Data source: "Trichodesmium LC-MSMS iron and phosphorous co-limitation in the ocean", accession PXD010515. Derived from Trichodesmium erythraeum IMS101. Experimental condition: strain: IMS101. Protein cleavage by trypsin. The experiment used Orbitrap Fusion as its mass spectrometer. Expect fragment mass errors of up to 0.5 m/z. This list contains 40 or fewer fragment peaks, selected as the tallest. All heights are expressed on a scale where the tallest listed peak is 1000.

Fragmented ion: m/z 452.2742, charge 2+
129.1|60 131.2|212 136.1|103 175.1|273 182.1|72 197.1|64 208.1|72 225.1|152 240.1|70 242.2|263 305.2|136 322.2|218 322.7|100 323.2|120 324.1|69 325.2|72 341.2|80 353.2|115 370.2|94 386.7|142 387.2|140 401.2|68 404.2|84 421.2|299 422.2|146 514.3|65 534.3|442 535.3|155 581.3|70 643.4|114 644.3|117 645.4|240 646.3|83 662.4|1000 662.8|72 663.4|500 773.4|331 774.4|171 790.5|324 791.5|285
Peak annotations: {"y(1)": 175.1, "y(2)": 322.2, "y(3)": 421.2, "y(4)": 534.3, "y(5)": 662.4, "y(6)": 790.5, "b(2)": 242.2, "b(3)": 370.2, "y(2)-NH3": 305.2, "y(3)-NH3": 404.2, "y(5)-H2O": 644.3, "y(5)-NH3": 645.4, "y(6)-NH3": 773.4, "b(2)-NH3": 225.1, "b(3)-NH3": 353.2, "y(4) isotope": 535.3, "y(5)-NH3 isotope": 646.3, "y(6)-NH3 isotope": 774.4}
Top candidate: IQQIVFR (99%)
Modified residues: none
Theoretical neutral mass: 902.5338 Da
Explained intensity: 62%
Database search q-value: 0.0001
Organism: Trichodesmium erythraeum
Measured neutral mass: 902.534 Da